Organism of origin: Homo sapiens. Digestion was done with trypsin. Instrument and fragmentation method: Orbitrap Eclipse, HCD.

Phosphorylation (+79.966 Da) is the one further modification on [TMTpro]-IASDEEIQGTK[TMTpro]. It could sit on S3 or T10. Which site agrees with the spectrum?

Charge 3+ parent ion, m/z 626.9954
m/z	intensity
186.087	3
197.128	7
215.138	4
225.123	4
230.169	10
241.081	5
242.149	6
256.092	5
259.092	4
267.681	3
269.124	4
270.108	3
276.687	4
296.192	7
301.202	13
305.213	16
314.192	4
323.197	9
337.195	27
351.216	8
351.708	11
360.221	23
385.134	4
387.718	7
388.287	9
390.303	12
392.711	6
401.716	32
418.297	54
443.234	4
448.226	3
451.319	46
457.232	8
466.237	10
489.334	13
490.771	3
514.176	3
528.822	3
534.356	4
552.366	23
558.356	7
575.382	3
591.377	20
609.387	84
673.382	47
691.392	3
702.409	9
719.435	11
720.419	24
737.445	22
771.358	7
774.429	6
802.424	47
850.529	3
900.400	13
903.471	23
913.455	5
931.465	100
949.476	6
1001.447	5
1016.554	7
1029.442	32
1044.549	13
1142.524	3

The site of modification is S3; the peptide is [TMTpro]-IAS[Phospho]DEEIQGTK[TMTpro]. ion(s): y2 at 552.366, y3 at 609.387 and b6 at 1029.442 | fits: S3 | does not fit: T10.

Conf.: confident
Ion assignments: 451.32 [y1], 552.37 [y2], 276.69 [y2^2], 609.39 [y3], 737.45 [y4], 850.53 [y5], 418.30 [b1], 489.33 [b2], 771.36 [b4], 900.40 [b5], 1029.44 [b6], 1142.52 [b7], 534.36 [y2-H2O], 267.68 [y2-H2O^2], 591.38 [y3-H2O], 296.19 [y3-H2O^2], 719.44 [y4-H2O], 720.42 [y4-NH3], 360.22 [y4-H2O^2], 558.36 [b3-H3PO4], 673.38 [b4-H3PO4], 802.42 [b5-H3PO4], 931.47 [b6-H3PO4], 1044.55 [b7-H3PO4], 390.30 [a1], 1001.45 [a6], 186.09 [int(QG)], 241.08 [int(EE-H2O)], 242.15 [int(IQ)], 259.09 [int(EE)], 305.21 [tag ion]